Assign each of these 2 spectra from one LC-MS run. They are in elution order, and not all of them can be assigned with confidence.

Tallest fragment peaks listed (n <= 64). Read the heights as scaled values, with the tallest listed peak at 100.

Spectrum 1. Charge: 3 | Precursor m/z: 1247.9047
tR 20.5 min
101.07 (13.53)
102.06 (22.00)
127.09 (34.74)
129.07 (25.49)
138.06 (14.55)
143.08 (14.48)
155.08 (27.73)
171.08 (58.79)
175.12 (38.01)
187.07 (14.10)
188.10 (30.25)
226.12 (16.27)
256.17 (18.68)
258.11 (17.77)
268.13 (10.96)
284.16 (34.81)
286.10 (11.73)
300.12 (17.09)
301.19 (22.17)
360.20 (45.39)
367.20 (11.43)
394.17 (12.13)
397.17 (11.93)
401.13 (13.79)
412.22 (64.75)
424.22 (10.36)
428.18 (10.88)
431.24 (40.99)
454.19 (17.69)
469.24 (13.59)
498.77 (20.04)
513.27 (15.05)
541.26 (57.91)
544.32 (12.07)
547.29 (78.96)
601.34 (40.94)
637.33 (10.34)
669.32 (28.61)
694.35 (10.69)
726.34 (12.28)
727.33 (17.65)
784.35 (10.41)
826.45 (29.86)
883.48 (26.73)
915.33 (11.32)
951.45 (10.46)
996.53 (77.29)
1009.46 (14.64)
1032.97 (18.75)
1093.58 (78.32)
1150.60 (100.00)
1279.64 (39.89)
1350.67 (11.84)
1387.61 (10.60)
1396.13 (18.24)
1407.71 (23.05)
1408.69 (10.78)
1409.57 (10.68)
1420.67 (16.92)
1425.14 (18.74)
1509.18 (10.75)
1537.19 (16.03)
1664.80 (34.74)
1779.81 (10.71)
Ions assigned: 175.12 -> y1 +R | 360.20 -> y3 +GQ | 431.24 -> y4 +A | 544.32 -> y5 +L | 601.34 -> y6 +G | 826.45 -> y8 +PQ | 883.48 -> y9 +G | 996.53 -> y10 +P[Oxidation] | 498.77 -> y10^2+ | 1093.58 -> y11 +P | 547.29 -> y11^2+ | 1150.60 -> y12 +G | 1279.64 -> y13 +E | 1350.67 -> y14 +A | 1407.71 -> y15 +G | 1664.80 -> y18 +GP[Oxidation]S | 1032.97 -> y22^2+ | 1396.13 -> y29^2+ | 1537.19 -> y33^2+ | 129.07 -> b2 +AG | 258.11 -> b3 +E | 428.18 -> b5 +P[Oxidation]G | 541.26 -> b6 +L | 669.32 -> b7 +Q | 726.34 -> b8 +G | 951.45 -> b11 +PAG | 1387.61 -> y29-NH3^2+ | 101.07 -> a2 | 513.27 -> a6 | 127.09 -> internal GP-CO | 143.08 -> internal P[Oxidation]G-CO | 155.08 -> internal GP | 171.08 -> internal P[Oxidation]G | 187.07 -> internal GE | 226.12 -> internal PQ | 268.13 -> internal GPP[Oxidation] | 284.16 -> internal P[Oxidation]GL | 286.10 -> internal P[Oxidation]GD | 300.12 -> internal GEP[Oxidation] | 397.17 -> internal EGPP[Oxidation] | 401.13 -> internal P[Oxidation]GDD | 412.22 -> internal P[Oxidation]GLQ | 469.24 -> internal P[Oxidation]GLQG | 102.06 -> E immonium
Leading candidate: AGEP[Oxidation]GLQGPAGP[Oxidation]P[Oxidation]GEKGEP[Oxidation]GDDGP[Oxidation]SGAEGPP[Oxidation]GPQGLAGQR (favoured)

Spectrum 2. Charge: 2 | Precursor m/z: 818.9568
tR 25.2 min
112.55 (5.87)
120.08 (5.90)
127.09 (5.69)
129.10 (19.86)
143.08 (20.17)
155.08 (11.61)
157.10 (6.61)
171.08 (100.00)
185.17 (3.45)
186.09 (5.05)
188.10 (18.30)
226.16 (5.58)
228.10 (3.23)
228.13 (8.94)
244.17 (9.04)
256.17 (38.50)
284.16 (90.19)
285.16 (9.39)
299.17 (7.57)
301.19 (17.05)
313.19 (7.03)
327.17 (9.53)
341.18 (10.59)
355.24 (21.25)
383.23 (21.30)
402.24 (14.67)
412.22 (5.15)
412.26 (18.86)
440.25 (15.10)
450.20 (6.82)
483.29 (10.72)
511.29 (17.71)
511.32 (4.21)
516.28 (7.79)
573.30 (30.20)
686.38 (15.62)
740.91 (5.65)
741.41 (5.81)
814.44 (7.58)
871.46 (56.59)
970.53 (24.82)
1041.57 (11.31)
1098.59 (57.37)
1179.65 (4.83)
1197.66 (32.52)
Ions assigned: 244.17 -> y2 +PK | 301.19 -> y3 +G | 402.24 -> y4 +T | 516.28 -> y5 +N | 573.30 -> y6 +G | 686.38 -> y7 +I | 814.44 -> y8 +Q | 871.46 -> y9 +G | 970.53 -> y10 +V | 1041.57 -> y11 +A | 1098.59 -> y12 +G | 1197.66 -> y13 +V | 740.91 -> y16^2+ +P[Oxidation]GI | 157.10 -> b2 +GV | 327.17 -> b4 +P[Oxidation]G | 440.25 -> b5 +I | 226.16 -> y2-H2O | 284.16 -> y3-NH3 | 1179.65 -> y13-H2O | 129.10 -> a2 | 299.17 -> a4 | 412.26 -> a5 | 127.09 -> internal GP-CO | 143.08 -> internal P[Oxidation]G-CO | 155.08 -> internal GP | 171.08 -> internal P[Oxidation]G | 186.09 -> internal GQ | 228.13 -> internal VGA | 285.16 -> internal VGQ | 383.23 -> internal VP[Oxidation]GI | 511.29 -> internal P[Oxidation]GIVGA | 741.41 -> y16^2+ iso1
Leading candidate: GVP[Oxidation]GIVGAVGQIGNTGPK (favoured)

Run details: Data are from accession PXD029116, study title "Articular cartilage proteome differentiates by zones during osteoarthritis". The biological source of the sample is Homo sapiens. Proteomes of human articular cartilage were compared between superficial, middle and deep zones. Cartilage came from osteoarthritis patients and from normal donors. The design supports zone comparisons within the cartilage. The sample: material: articular cartilage; extract: deep zone. The protein sample was treated with trypsin for digestion. MS used: Q Exactive.